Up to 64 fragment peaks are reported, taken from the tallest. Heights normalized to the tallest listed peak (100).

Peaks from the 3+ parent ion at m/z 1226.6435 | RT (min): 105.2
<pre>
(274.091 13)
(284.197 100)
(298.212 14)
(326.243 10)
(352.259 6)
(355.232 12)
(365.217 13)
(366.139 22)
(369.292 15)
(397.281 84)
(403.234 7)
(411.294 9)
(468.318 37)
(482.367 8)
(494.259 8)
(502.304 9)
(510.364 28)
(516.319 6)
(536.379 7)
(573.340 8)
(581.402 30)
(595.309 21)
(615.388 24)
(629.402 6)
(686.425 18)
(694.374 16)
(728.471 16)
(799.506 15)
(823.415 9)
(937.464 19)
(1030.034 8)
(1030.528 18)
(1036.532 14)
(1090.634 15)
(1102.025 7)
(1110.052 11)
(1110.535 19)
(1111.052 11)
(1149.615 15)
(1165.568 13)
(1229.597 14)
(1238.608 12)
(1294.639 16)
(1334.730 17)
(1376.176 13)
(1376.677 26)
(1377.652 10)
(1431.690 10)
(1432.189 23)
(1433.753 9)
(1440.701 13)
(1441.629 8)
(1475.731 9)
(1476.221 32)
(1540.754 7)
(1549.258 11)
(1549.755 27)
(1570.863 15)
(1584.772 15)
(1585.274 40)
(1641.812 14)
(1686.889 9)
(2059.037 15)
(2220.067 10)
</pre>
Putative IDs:
#1 ALVLIAFAQYLQQC(cam)PFEDHVK(cam)LVNEVTEFAK (prob. 0.85)
#2 something else (prob. 0.15)
PTMs: carbamidomethylation on C14 and carbamidomethylation on K21
Elemental formula: C170H261N41O48S
Precursor mass error: +3.4 ppm
Bonds covered: 20 of 30
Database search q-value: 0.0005
From protein: Albumin (ALB, P02768)
Organism: Homo sapiens
Precursor neutral mass: 3676.909 Da
Fragment ions:
b3 284.197
int(LIA) 298.212
int(LVL) 326.243
y3 365.217
b4 397.281
int(IAFA) 403.234
a5 482.367
y4 494.259
b5 510.364
b6 581.402
y5 595.309
y6 694.374
b7 728.471
b8 799.506
y7 823.415
y8 937.464
y17^2+ 1030.034
y17^2+ M+1 1030.528
y9 1036.532
b10 1090.634
y18^2+ 1110.052
y10 1149.615
y19-NH3^2+ 1165.568
y20-NH3^2+ 1229.597
y21^2+ 1294.639
y11 1334.730
y22^2+ 1376.176
y22^2+ M+1 1376.677
y23-NH3^2+ 1431.690
y23-NH3^2+ M+1 1432.189
y24^2+ 1475.731
y24^2+ M+1 1476.221
y25-NH3^2+ 1540.754
y25^2+ 1549.258
y25^2+ M+1 1549.755
y13 1570.863
y26^2+ 1584.772
y26^2+ M+1 1585.274
y17 2059.037

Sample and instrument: Sample species: Homo sapiens. Wound fluid proteins separated by gel; gel regions excised, reduced, alkylated, in-gel trypsin digested; retention time peptide standards spiked; nano-LC with trap column, 90 min gradient; Q Exactive HF data-dependent acquisition, label-free. Recorded for this sample: material: wound fluid; clinical group: fingertip amputation wound; treatment: silicone finger cap. Proteolysis: trypsin. Measurements were performed with Q Exactive HF as the instrument.